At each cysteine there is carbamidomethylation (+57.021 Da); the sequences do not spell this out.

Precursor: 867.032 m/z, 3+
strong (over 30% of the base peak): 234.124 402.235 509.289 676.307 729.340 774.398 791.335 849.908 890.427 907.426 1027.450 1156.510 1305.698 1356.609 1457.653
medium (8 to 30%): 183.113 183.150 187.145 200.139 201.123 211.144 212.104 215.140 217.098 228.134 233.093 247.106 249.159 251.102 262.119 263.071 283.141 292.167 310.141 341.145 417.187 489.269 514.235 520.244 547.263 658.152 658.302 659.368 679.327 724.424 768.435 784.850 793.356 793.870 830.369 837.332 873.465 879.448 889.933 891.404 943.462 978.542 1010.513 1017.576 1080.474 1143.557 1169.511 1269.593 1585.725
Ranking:
1. NFDDM(+15.99)M(+15.99)DLQTSIEHVDEGWER (99%)
PTMs: oxidation on M5 and oxidation on M6 | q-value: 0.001 | From protein: Odorant response abnormal protein 4 (odr-4, Q8I7F8) | Location: 398-418 | Species: Caenorhabditis elegans | Residues whose order the peaks leave open: N1-F2, D3-M6, H14-V15, G18-R21
Matched peaks: {"547.263": "y4", "676.307": "y5", "791.335": "y6", "1027.450": "y8", "514.235": "y8²⁺", "1156.510": "y9", "1269.593": "y10", "1356.609": "y11", "1457.653": "y12", "729.340": "y12²⁺", "1585.725": "y13", "793.356": "y13²⁺", "849.908": "y14²⁺", "907.426": "y15²⁺", "262.119": "b2", "658.302": "y5-H2O", "784.850": "y13-NH3²⁺", "234.124": "a2"}

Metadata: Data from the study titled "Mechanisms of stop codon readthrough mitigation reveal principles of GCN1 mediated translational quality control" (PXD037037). Species in the dataset: Caenorhabditis elegans and Homo sapiens. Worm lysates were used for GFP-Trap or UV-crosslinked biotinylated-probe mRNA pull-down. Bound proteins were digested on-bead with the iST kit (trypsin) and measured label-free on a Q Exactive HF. The proteins underwent trypsin digestion. Spectra from Q Exactive HF, fragmentation method HCD.